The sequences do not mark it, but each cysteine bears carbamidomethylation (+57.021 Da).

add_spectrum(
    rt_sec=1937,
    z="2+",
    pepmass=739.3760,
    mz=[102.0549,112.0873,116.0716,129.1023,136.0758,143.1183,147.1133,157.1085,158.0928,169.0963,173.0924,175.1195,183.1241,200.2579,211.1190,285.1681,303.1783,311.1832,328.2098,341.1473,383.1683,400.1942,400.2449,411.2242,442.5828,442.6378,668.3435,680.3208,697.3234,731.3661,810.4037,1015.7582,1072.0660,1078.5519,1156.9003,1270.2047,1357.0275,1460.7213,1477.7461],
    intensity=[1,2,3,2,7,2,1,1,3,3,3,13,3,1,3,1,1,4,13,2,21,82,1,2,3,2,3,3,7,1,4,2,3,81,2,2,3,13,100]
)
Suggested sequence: RAGDPAELYATSAR
Confidence: 90%
Source protein: UDP-glucose 4-epimerase (galE, A0AAE6IVK3) | Position in protein: 281-294 | Precursor neutral mass: 1476.737 Da
Marked peaks: {"175.1195": "y1+", "668.3435": "y6+", "1078.5519": "y10+", "285.1681": "b3+", "400.1942": "b4+", "697.3234": "b7+", "810.4037": "b8+", "157.1085": "y1-H2O+", "158.0928": "y1-NH3+", "211.1190": "b2-NH3+", "383.1683": "b4-NH3+", "1477.7461": "precursor+", "169.0963": "internal-PA", "173.0924": "internal-AT", "341.1473": "internal-AGDP", "411.2242": "internal-PAEL", "102.0549": "imm(E)", "112.0873": "imm(R-NH3)", "136.0758": "imm(Y)"}

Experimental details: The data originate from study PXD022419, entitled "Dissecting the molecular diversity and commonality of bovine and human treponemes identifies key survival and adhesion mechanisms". The sample: material: cell pellet. The protease used was trypsin. The instrument was Q Exactive.